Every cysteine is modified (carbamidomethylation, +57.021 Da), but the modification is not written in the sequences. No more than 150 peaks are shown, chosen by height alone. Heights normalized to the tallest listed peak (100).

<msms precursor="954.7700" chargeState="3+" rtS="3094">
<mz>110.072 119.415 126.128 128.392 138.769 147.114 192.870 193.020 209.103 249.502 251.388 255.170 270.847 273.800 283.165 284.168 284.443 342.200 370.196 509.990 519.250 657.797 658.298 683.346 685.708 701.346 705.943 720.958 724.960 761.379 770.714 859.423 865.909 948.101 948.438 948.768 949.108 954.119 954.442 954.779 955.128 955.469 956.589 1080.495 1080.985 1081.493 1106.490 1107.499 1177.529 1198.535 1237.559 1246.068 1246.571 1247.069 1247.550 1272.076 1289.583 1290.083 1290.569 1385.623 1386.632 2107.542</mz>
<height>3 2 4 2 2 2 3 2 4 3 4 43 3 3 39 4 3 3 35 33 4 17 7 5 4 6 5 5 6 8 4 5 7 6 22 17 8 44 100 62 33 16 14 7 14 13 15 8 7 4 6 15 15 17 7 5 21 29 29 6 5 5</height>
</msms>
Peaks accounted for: 147.11 is y1; 519.25 is y5; 761.38 is y7; 1106.49 is y10; 1177.53 is y11; 657.80 is y12^2; 1385.62 is y13; 1080.50 is y21^2; 1246.07 is y24^2; 1289.58 is y25^2; 1237.56 is y24-NH3^2; 110.07 is immonium H; 658.30 is y12^2 13C; 1107.50 is y10 13C; 1246.57 is y24^2 13C; 1247.07 is y24^2 13C2; 1290.08 is y25^2 13C; 1386.63 is y13 13C
Peptide call: [+42.0106]-LESPSFTGTGDTEIAHATEDLENNGSK
P(correct): 90%
Calculated mass: 2861.2839 Da | Mass error: +1.5 ppm | Intensity explained: 23% | Backbone bonds with an ion: 10 of 26 | Taxon: Homo sapiens | Residues the ladder does not order: L1-E2, P4-F6, T7-I14, T18-D20, L21-E22, N23-S26

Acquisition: Species sampled: Homo sapiens. Proteins were cut into peptides with trypsin. The data were collected using HCD fragmentation.